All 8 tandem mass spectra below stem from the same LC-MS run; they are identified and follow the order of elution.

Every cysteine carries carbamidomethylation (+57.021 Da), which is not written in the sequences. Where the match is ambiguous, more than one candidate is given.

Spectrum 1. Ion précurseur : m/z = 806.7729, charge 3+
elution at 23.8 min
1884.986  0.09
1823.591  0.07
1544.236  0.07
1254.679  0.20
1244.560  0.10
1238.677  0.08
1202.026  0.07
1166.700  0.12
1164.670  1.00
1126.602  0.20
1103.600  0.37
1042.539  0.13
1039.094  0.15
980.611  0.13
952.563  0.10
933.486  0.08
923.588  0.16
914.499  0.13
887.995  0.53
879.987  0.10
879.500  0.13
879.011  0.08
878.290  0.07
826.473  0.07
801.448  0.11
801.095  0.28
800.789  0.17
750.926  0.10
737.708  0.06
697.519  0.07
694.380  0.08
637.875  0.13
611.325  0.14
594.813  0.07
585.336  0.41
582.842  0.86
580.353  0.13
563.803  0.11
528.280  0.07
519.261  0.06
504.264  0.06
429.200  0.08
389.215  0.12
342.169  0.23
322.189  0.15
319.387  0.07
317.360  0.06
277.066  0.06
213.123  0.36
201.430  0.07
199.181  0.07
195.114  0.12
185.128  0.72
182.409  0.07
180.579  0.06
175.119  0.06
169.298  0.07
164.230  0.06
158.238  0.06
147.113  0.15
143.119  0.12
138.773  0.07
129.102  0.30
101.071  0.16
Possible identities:
#1 (+42.01)-AVESSKPLSNAQPSGPLKPVGNAK (0.90)
Mass error: +2.2 ppm
Intensity explained: 58%
Cleavages seen: 9 of 23
Annotation: y1 at 147.11, y4 at 389.22, y4 2+ at 195.11, y6 at 585.34, y12 at 1164.67, y12 2+ at 582.84, y18 2+ at 888.00, y21 2+ at 1039.09, y22 2+ at 1103.60, b2 at 213.12, b3 at 342.17, b4 at 429.20, b10 2+ at 528.28, y1-H2O at 129.10, y13-H2O 2+ at 637.88, b10-H2O 2+ at 519.26, a2 at 185.13, precursor-NH3 3+ at 801.10, immonium Q at 101.07

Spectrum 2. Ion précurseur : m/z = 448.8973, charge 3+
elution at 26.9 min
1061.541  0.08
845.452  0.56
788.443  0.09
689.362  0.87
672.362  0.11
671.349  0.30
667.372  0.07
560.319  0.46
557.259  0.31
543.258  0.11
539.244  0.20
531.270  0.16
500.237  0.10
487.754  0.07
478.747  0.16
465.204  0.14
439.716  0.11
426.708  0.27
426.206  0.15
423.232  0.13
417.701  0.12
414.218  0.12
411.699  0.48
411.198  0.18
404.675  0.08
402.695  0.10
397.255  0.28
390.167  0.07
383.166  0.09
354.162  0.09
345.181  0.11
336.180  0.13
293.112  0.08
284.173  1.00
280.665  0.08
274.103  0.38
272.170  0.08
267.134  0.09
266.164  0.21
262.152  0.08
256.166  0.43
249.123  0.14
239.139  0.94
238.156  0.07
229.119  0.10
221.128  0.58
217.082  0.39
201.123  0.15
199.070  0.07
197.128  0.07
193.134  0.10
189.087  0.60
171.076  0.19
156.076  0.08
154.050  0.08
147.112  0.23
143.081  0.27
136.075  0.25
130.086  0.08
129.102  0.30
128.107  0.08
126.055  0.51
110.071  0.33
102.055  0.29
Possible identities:
#1 (+42.01)-QISEGVEYIHK (0.99)
Mass error: -1.5 ppm
Intensity explained: 67%
Cleavages seen: 10 of 10
Annotation: y1 at 147.11, y2 at 284.17, y3 at 397.26, y4 at 560.32, y4 2+ at 280.67, y5 at 689.36, y5 2+ at 345.18, y6 at 788.44, y7 at 845.45, y7 2+ at 423.23, y8 2+ at 487.75, y9 at 1061.54, y9 2+ at 531.27, b1 at 171.08, b4 at 500.24, b5 at 557.26, y1-H2O at 129.10, y1-NH3 at 130.09, y2-H2O at 266.16, y5-H2O at 671.35, y5-H2O 2+ at 336.18, y7-H2O 2+ at 414.22, y8-H2O 2+ at 478.75, b2-NH3 at 267.13, b3-NH3 at 354.16, b5-H2O at 539.24, a1 at 143.08, a2 at 256.17, internal SE-CO at 189.09, internal SE-H2O at 199.07, internal IS at 201.12, internal SE at 217.08, internal VE at 229.12, internal SEG at 274.10, internal EY at 293.11, internal EYIH at 543.26, immonium E at 102.06, immonium H at 110.07, immonium Y at 136.08

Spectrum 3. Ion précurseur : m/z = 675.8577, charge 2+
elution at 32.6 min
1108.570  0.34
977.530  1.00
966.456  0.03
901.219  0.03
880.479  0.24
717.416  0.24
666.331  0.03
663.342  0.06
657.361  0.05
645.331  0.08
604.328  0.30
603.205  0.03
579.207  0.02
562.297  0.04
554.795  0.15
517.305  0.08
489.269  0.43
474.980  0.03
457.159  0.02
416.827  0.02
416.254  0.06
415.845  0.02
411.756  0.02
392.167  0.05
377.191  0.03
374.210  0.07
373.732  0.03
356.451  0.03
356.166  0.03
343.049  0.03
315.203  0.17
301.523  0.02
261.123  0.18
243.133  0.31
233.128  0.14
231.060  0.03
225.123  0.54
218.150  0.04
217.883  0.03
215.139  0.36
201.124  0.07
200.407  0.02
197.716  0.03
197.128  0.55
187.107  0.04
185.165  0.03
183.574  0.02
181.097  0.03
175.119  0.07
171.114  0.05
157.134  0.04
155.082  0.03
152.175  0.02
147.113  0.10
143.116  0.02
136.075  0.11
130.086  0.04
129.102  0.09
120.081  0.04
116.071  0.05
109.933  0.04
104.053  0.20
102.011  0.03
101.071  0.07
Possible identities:
#1 (+42.01)-TVMPYISTTPAK (0.90)
Mass error: +8.0 ppm
Intensity explained: 74%
Cleavages seen: 9 of 11
Annotation: y1 at 147.11, y2 at 218.15, y3 at 315.20, y4 at 416.25, y6 at 604.33, y7 at 717.42, y8 at 880.48, y9 at 977.53, y9 2+ at 489.27, y10 at 1108.57, y10 2+ at 554.80, b2 at 243.13, y1-H2O at 129.10, y1-NH3 at 130.09, y2-NH3 at 201.12, b2-H2O at 225.12, b3-H2O at 356.17, a1 at 116.07, a2 at 215.14, internal PY-CO at 233.13, internal PY at 261.12, internal PYI at 374.21, internal MPY at 392.17, immonium M at 104.05, immonium Y at 136.08

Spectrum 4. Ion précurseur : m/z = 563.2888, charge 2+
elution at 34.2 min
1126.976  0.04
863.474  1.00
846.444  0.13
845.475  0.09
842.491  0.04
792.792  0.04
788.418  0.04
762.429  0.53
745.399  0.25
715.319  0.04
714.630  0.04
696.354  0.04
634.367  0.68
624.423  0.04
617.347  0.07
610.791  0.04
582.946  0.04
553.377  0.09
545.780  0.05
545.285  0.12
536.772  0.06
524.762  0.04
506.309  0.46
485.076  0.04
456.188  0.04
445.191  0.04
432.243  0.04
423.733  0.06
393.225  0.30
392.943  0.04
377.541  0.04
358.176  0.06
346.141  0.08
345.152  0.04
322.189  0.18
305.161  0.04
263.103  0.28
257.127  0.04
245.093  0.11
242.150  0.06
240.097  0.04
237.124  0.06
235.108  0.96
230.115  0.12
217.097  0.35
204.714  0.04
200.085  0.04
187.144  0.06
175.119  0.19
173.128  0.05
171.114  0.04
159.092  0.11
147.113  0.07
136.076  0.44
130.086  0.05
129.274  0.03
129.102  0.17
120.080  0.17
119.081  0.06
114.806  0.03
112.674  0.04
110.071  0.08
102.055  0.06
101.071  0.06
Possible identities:
#1 (+42.01)-GYTQQLAFR (0.99)
Mass error: +1.4 ppm
Intensity explained: 71%
Cleavages seen: 7 of 8
Annotation: y1 at 175.12, y2 at 322.19, y3 at 393.23, y4 at 506.31, y5 at 634.37, y6 at 762.43, y7 at 863.47, y7 2+ at 432.24, b2 at 263.10, y2-NH3 at 305.16, y5-NH3 at 617.35, y6-NH3 at 745.40, y7-NH3 at 846.44, b2-H2O at 245.09, b3-H2O at 346.14, a2 at 235.11, internal TQ at 230.12, internal QL at 242.15, internal QQ at 257.13, internal TQQ at 358.18, immonium Q at 101.07, immonium F at 120.08, immonium Y at 136.08

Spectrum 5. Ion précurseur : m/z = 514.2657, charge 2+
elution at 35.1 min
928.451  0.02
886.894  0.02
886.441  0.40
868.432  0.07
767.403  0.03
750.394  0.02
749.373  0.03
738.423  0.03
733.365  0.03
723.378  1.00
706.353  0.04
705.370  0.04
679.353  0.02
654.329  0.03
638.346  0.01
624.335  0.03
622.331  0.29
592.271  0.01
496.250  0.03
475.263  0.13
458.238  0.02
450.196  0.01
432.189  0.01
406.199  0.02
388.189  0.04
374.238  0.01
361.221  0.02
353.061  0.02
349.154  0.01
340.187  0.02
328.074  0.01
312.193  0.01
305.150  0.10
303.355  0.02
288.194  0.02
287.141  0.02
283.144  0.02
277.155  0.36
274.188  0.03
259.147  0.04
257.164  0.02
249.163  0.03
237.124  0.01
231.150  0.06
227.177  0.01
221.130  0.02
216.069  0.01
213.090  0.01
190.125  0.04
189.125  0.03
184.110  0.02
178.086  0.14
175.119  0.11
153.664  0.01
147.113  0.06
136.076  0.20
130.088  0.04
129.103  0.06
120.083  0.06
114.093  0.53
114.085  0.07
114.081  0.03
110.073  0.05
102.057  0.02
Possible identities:
#1 (+42.01)-VYTFNSVR (0.99)
Mass error: +3.3 ppm
Intensity explained: 74%
Cleavages seen: 7 of 7
Annotation: y1 at 175.12, y2 at 274.19, y3 at 361.22, y4 at 475.26, y5 at 622.33, y6 at 723.38, y7 at 886.44, b2 at 305.15, b3 at 406.20, y2-NH3 at 257.16, y4-NH3 at 458.24, y6-H2O at 705.37, y6-NH3 at 706.35, y7-H2O at 868.43, b2-H2O at 287.14, b3-H2O at 388.19, a1 at 114.09, a2 at 277.16, internal FNS at 349.15, internal TFNS at 450.20, immonium F at 120.08, immonium Y at 136.08

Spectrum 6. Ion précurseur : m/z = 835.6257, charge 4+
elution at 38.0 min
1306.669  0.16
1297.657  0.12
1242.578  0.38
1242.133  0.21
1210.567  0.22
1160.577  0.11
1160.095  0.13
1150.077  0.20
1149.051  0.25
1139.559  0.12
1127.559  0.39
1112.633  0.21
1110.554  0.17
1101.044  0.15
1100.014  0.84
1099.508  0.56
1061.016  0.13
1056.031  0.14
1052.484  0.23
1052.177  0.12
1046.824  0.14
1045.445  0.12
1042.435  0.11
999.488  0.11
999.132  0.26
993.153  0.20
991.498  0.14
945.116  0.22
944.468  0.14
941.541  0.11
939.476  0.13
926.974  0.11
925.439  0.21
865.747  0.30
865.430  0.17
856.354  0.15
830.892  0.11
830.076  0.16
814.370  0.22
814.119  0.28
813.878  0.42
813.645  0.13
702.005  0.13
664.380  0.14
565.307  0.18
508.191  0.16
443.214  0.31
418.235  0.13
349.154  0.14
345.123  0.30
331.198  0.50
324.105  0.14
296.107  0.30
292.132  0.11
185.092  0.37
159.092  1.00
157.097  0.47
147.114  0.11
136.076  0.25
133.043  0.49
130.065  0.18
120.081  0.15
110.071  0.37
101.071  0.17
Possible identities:
#1 SPCYGYQWVSEEHEEAHHTAYLVFSPSK at M+1 (0.85)
Intensity explained: 50%
Cleavages seen: 14 of 27
Annotation: y1 at 147.11, y3 at 331.20, y4 at 418.24, y5 at 565.31, y6 at 664.38, y16 2+ at 926.97, y17 2+ at 991.50, y19 2+ at 1099.51, y20 2+ at 1149.05, y23 3+ at 925.44, b2 at 185.09, b3 at 345.12, b4 at 508.19, b8 at 1042.44, b17 2+ at 1045.45, a2 at 157.10, precursor-H2O 4+ at 830.89, internal GYQ at 349.15, immonium Q at 101.07, immonium H at 110.07, immonium F at 120.08, immonium C(cam) at 133.04, immonium Y at 136.08, immonium W at 159.09, y19 2+ 13C at 1100.01

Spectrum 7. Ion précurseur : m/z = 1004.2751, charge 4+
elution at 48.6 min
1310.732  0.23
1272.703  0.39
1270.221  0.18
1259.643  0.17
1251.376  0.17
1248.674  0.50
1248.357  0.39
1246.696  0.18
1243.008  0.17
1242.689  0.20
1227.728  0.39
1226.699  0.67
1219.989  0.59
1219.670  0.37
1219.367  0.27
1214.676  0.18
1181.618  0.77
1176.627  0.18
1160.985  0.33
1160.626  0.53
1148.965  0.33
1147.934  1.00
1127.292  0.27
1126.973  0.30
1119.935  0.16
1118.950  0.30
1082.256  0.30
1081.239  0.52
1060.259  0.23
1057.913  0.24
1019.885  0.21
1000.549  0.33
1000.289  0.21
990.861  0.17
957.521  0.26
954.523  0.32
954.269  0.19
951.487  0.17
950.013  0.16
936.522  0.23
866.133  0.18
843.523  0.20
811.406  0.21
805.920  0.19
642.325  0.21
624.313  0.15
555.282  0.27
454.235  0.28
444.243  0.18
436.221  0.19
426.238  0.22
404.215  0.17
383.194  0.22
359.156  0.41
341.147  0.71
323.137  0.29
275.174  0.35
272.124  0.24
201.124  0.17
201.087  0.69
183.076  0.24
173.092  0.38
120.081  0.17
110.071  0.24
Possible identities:
#1 EAASLTSLADSVHLQTPLHM(+15.99)AIAYNHPDVVSVILEQK (0.90)
Mass error: +3.6 ppm
Intensity explained: 33%
Cleavages seen: 8 of 36
Annotation: y2 at 275.17, y3 at 404.22, y11 at 1226.70, y31 3+ at 1147.93, y32 3+ at 1181.62, b2 at 201.09, b3 at 272.12, b4 at 359.16, b2-H2O at 183.08, b4-H2O at 341.15, b5-H2O at 454.24, b6-H2O at 555.28, a2 at 173.09, immonium H at 110.07

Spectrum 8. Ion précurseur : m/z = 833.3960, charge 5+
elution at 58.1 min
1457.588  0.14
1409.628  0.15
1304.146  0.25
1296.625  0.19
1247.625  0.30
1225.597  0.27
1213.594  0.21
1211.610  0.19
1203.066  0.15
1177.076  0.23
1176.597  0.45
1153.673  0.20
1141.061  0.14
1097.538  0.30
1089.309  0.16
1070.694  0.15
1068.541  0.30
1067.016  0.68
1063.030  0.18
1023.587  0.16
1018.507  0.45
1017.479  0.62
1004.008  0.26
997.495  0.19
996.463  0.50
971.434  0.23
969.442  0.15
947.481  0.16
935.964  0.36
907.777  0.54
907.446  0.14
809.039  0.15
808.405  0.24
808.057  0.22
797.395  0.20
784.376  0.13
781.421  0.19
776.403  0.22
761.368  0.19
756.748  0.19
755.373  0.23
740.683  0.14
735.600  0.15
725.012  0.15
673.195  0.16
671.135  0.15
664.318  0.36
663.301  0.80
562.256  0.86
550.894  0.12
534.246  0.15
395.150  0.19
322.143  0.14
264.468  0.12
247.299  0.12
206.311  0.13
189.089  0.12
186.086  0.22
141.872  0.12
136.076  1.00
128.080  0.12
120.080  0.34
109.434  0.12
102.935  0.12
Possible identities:
#1 CPHPLTFDVNNPLHLDYVM(+15.99)AAANLFAQTYGLTGSQDR (0.90)
Mass error: -5.8 ppm
Intensity explained: 46%
Cleavages seen: 15 of 36
Annotation: y5 at 562.26, y6 at 663.30, y7 at 776.40, y9 at 996.46, y10 at 1097.54, y11 at 1225.60, y12 at 1296.63, b3 at 395.15, b9 2+ at 534.25, b16 2+ at 935.96, b17 2+ at 1017.48, b18 2+ at 1067.02, b20 3+ at 784.38, b21 3+ at 808.06, b24 3+ at 907.45, b21-NH3 2+ at 1203.07, internal AN at 186.09, internal TYG at 322.14, immonium F at 120.08, immonium Y at 136.08

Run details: Origin (species): Homo sapiens. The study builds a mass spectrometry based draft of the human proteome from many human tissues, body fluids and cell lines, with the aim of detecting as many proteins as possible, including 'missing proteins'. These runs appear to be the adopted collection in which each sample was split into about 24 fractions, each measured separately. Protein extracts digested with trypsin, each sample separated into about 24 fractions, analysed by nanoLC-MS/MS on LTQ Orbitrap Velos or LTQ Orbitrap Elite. Proteolysis: trypsin. Spectra were acquired by HCD fragmentation.